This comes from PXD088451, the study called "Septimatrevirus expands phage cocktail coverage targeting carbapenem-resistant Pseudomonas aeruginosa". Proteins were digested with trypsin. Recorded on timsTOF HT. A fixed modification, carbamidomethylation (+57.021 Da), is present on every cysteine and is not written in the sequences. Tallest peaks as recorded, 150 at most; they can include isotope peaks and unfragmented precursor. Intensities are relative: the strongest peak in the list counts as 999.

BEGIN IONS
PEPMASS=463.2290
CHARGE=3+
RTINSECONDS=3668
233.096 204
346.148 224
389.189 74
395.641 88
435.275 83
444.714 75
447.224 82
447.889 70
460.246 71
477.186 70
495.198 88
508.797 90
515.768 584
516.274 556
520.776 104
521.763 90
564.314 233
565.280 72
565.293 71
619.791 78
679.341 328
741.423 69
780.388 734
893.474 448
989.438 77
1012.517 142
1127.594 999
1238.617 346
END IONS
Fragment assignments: 435.275 y3; 564.314 y4; 679.341 y5; 780.388 y6; 893.474 y7; 515.768 y8^2; 1127.594 y9; 495.198 b4; 1012.517 y8-H2O; 1238.617 y10-H2O; 477.186 b4-H2O; 233.096 a2; 516.274 y8^2 M+1
Potential peptides:
1) MEPHITDEFLR (secure, 99%)
PTMs: none
Formula: C61H94N16O19S
Monoisotopic mass: 1386.6602 Da
Explained intensity: 78%
Bonds covered: 7 of 10